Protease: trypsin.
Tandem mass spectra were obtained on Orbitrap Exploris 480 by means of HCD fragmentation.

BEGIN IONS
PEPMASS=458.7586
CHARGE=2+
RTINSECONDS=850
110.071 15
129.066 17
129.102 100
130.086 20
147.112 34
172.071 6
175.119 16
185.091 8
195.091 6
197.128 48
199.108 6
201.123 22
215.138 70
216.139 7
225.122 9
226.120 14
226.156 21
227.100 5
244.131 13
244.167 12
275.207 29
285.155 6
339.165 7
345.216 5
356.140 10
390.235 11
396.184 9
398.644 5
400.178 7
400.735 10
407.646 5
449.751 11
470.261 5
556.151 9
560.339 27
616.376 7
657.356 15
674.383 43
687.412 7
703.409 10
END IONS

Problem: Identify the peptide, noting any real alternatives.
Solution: EINGLDKK
Confidence: 99%
Other possibilities: -

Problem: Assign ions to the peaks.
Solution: y1+ 147.11 | y2+ 275.21 | y3+ 390.24 | y5+ 560.34 | y6+ 674.38 | y1-H2O+ 129.10 | y1-NH3+ 130.09 | y6-NH3+ 657.36 | b2-H2O+ 225.12 | b3-H2O+ 339.17 | b4-H2O+ 396.18 | a2+ 215.14 | parent-H2O++ 449.75 | NG internal 172.07 | DK internal 244.13 | ING internal 285.16 | a2+ isotope 216.14